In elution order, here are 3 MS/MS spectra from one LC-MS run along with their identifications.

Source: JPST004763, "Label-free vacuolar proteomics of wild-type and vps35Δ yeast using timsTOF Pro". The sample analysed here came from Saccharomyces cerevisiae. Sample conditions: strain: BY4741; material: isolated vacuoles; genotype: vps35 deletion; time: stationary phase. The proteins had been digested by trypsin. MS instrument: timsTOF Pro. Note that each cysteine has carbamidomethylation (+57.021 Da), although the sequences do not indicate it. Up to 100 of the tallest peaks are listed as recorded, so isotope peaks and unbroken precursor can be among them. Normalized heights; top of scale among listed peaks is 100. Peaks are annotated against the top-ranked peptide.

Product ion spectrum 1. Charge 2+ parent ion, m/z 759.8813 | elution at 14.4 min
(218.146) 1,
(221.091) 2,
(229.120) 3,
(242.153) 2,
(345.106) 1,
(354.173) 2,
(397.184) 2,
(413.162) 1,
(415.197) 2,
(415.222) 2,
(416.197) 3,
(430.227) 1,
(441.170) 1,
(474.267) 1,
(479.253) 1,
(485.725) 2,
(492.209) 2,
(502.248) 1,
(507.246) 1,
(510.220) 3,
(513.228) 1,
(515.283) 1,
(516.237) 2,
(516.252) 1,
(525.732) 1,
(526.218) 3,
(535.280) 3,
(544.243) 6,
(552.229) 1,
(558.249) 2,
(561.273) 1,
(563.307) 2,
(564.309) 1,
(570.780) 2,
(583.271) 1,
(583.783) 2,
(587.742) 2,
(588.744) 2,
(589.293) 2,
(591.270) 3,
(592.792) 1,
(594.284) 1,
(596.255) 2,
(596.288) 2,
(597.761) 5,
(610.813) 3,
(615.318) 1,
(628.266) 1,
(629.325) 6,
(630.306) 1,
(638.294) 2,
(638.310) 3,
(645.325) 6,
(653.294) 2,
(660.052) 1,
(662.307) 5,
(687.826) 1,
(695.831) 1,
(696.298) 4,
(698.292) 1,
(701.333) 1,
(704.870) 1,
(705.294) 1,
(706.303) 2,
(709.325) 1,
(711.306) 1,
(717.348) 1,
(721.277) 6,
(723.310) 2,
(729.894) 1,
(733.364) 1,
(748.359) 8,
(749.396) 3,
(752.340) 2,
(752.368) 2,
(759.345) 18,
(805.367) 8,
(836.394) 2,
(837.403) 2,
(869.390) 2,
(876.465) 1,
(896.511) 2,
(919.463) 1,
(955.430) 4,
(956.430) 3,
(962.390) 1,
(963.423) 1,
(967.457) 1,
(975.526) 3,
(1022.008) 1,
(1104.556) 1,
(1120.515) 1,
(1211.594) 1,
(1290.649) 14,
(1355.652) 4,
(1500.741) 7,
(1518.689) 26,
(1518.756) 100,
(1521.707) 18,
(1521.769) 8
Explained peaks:
mz,ion
748.359,y6
876.465,y7 +K
975.526,y8 +V
1104.556,y9 +E
1290.649,y10 +W
229.120,b2 +EV
415.197,b3 +W
544.243,b4 +E
430.227,y7-NH3++
479.253,y8-H2O++
397.184,b3-H2O
1355.652,b11-NH3
1518.756,precursor
Best candidate: EVWEVKPENFNK [high, 90%]
Theoretical neutral mass: 1517.7514 Da | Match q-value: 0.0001 | From protein: Probable electron transfer flavoprotein-ubiquinone oxidoreductase, mitochondrial (CIR2, Q08822) | Species: Saccharomyces cerevisiae | Observed mass: 1517.748 Da

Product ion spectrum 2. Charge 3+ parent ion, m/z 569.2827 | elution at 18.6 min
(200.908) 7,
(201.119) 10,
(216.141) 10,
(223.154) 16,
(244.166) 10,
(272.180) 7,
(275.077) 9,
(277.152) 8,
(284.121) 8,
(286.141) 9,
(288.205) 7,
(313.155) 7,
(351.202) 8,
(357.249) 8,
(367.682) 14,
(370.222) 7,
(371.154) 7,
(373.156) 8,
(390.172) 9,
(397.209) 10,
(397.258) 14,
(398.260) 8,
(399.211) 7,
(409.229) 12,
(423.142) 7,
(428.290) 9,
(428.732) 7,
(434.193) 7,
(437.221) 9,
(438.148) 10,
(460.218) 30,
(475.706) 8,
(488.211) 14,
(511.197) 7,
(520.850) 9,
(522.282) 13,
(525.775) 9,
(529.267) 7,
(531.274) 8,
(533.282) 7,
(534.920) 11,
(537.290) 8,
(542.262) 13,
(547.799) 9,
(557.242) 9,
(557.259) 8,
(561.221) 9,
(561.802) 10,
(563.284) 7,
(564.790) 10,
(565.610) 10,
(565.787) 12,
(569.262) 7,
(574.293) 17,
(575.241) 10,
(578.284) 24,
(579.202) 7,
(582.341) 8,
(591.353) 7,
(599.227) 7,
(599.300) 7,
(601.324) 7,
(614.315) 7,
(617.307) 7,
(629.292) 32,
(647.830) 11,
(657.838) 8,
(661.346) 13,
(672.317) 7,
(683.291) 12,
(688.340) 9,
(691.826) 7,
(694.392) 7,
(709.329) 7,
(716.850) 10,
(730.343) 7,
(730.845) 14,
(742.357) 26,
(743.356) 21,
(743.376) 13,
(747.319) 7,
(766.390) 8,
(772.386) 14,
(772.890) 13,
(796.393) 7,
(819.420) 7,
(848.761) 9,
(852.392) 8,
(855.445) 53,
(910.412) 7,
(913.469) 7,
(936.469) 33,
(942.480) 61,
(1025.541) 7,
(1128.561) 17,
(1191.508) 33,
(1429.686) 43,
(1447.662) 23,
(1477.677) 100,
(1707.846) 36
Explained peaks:
mz,ion
397.258,y3 +HLK
582.341,y5 +NA
742.357,y6 +C
855.445,y7 +I
942.480,y8 +S
1128.561,y9 +W
564.790,y9++
614.315,y10++ +V
657.838,y11++ +S
1429.686,y12 +D
277.152,b2 +YL
578.284,b5 +DSV
563.284,precursor-H2O+++
460.218,internal-SVWS
488.211,internal-DSVW
398.260,y3 iso1
743.356,y6 iso1
Best candidate: YLDSVWSICNAHLK [very high, 99%]
Theoretical neutral mass: 1704.8294 Da | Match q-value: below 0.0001 | From protein: SVP1-like protein 2 (HSV2, P50079) | Species: Saccharomyces cerevisiae | Observed mass: 1704.826 Da

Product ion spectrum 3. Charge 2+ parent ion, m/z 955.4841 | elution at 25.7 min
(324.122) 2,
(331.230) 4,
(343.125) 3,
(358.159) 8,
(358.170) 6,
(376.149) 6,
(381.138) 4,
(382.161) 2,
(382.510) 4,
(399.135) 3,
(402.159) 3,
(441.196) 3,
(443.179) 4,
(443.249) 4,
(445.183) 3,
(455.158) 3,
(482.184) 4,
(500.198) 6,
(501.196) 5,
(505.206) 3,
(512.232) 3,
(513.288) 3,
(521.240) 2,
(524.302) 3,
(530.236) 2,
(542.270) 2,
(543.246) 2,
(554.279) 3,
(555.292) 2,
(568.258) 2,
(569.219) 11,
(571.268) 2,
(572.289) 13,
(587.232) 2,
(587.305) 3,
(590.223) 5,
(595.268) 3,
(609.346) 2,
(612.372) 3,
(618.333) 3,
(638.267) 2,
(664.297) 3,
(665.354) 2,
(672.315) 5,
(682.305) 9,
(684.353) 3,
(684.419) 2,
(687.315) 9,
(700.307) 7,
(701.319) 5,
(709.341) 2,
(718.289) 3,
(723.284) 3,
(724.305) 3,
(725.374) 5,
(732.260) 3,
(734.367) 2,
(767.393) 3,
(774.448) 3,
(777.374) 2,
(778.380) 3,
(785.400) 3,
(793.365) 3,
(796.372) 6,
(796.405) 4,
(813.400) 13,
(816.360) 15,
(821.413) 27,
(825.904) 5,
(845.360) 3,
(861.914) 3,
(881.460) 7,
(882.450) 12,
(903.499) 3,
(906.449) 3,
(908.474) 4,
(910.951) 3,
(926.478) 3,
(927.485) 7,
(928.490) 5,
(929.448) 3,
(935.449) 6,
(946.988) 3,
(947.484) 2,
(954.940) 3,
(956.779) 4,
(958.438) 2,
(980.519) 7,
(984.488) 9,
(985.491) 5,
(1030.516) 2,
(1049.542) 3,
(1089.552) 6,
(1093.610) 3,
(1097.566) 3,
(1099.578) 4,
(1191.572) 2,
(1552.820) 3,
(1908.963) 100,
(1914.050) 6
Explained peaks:
mz,ion
331.230,y3 +AIK
609.346,y5 +FM
821.413,y7 +PD
984.488,y8 +Y
1097.566,y9 +L
500.198,b5
587.232,b6 +S
700.307,b7 +L
813.400,b8 +L
926.478,b9 +L
1089.552,b10 +Y
381.138,b4-H2O
482.184,b5-H2O
569.219,b6-H2O
682.305,b7-H2O
908.474,b9-H2O
672.315,a7
785.400,a8
946.988,precursor-NH3++
376.149,internal-YPD
443.179,internal-PEDT
947.484,precursor-NH3++ iso1
985.491,y8 iso1
Best candidate: GPEDTSLLLYPDFMAIK [very high, 99%]
Theoretical neutral mass: 1908.9543 Da | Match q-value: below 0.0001 | From protein: ISWI one complex protein 3 (IOC3, P43596) | Species: Saccharomyces cerevisiae | Observed mass: 1908.954 Da
Probably mixed in: VEEITDEIVDELTYLK/2 at m/z 954.99, with b3 358.159, b5 572.289, b6 687.315, b7 816.360, y7 881.460, b8 929.448, y9 1093.610